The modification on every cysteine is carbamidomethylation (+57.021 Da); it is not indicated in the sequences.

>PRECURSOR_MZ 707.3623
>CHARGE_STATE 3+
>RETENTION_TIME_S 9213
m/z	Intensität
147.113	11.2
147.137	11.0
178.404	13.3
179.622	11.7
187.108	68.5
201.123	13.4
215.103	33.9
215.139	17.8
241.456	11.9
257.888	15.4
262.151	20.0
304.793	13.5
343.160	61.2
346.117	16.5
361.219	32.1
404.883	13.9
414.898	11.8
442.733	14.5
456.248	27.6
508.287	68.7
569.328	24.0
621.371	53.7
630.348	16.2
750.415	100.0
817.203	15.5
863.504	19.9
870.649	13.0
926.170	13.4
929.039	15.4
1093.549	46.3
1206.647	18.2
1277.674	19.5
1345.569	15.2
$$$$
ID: DVQILNCALDDIEIFVSR
Match confidence: 99%
Elemental formula: C92H150N24O31S | Monoisotopic mass: 2119.0620 Da | Backbone bonds with an ion: 13 of 17 | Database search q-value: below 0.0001 | Measured neutral mass: 2119.065 Da
Interpreted peaks:
a2	187.11
b2	215.10
y2	262.15
b3	343.16
internal NCA	346.12
y3	361.22
b4	456.25
y4	508.29
b5	569.33
y5	621.37
y6	750.42
y7	863.50
y9	1093.55
y10	1206.65
y11	1277.67

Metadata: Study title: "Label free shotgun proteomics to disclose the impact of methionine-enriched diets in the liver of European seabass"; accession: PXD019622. Species sampled: Dicentrarchus labrax. Cleavage enzyme: trypsin. Instrument | Q Exactive.